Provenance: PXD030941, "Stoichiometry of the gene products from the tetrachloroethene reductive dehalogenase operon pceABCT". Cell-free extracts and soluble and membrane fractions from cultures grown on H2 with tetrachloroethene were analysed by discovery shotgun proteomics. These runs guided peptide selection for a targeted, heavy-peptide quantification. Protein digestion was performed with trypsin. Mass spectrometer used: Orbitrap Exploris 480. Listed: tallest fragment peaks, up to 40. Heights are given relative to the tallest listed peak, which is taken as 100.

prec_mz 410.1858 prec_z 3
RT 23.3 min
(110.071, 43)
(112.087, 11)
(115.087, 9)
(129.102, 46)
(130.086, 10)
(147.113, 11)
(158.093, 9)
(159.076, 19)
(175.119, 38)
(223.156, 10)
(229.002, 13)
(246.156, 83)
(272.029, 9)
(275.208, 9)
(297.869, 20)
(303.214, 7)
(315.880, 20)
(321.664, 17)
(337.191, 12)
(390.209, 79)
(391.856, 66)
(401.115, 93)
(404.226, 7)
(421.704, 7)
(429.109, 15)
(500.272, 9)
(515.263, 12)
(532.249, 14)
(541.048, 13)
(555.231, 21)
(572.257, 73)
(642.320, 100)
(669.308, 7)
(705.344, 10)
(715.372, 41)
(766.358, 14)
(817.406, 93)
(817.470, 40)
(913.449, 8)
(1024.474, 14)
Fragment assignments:
* 110.071 = Imm-H
* 129.102 = y1-18
* 130.086 = y1-17
* 147.113 = y1
* 159.076 = a2
* 275.208 = y2
* 421.704 = y7^2
* 705.344 = y6
* 913.449 = y8
* 1024.474 = y9-18
Peptide: DAEAHADEDKK
Match confidence: highly likely
Modified residues: none
Monoisotopic mass: 1227.5368 Da
Precursor mass error: -1.0 ppm
Share of listed intensity explained: 16%
Cleavages seen: 5 of 10